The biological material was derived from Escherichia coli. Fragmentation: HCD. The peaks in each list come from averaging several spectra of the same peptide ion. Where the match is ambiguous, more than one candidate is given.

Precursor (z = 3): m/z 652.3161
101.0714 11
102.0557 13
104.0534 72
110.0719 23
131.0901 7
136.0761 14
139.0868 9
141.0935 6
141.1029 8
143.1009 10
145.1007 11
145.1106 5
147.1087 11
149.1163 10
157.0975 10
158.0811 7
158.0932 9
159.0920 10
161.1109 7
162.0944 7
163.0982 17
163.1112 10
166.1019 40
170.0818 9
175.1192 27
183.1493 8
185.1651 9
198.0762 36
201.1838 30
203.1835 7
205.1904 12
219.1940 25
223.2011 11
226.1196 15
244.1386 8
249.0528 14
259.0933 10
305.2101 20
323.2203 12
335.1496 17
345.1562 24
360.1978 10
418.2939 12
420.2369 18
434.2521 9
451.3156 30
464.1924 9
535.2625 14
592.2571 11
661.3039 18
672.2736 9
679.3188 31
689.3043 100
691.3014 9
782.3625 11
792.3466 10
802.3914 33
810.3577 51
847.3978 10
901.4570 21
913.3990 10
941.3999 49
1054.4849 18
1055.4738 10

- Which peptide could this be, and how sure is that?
  [iTRAQ8plex]-DDGSMMLVLPQEC[Carbamidomethyl]R (prob. 99%)

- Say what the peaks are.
  175.1192: y1, 335.1496: y2, 464.1924: y3, 592.2571: y4, 689.3043: y5, 345.1562: y5++, 802.3914: y6, 901.4570: y7, 420.2369: b1, 535.2625: b2, 679.3188: b4, 810.3577: b5, 941.3999: b6, 1054.4849: b7, 158.0932: y1-NH3, 672.2736: y5-NH3, 661.3039: b4-H2O, 792.3466: b5-H2O, 782.3625: a5, 913.3990: a6, 226.1196: internal-PQ, 101.0714: immonium Q, 102.0557: immonium E, 104.0534: immonium M, 305.2101: intact tag, 1055.4738: b7 iso1

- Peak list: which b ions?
  b1, b2, b4, b5, b6 and b7.

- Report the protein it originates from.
  N-succinylarginine dihydrolase (astB, P76216), residues 313 to 326.